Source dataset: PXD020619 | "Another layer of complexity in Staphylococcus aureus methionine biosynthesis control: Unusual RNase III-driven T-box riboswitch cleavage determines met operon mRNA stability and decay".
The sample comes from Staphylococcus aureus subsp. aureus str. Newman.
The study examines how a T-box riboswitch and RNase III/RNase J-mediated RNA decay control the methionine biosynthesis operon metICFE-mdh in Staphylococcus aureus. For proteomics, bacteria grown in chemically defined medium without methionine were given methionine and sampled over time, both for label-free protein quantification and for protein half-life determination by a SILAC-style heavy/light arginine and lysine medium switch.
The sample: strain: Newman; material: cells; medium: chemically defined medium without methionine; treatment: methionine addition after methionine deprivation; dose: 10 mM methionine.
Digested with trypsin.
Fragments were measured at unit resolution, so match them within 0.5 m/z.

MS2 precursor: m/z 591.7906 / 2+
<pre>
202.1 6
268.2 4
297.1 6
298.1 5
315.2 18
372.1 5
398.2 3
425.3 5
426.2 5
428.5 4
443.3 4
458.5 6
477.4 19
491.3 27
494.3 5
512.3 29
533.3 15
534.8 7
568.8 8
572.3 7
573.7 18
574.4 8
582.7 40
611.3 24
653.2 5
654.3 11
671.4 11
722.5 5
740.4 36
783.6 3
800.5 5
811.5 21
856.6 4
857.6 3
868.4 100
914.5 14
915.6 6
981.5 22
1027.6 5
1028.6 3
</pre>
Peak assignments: y4 (512.3); y5 (611.3); y6 (740.4); y7 (811.5); y8 (868.4); y9 (981.5); y9^2 (491.3); y10^2 (534.8); b2 (202.1); b3 (315.2); b4 (372.1); b5 (443.3); b6 (572.3); b7 (671.4); b8 (800.5); b10^2 (533.3); y4-18 (494.3); y6-18 (722.5); b3-18 (297.1); b5-18 (425.3); b7-17 (654.3); prec-18^2 (582.7)
Suggested sequence: NSLGAEVEQHV (0.99)
Modifications: none | Formula: C49H79N15O19 | Monoisotopic mass: 1181.5677 Da | Bond coverage: 9 of 10 | Source protein: Isochorismatase family protein (NWMN_1856, A0A0H3K9A7) | Position in protein: 176-186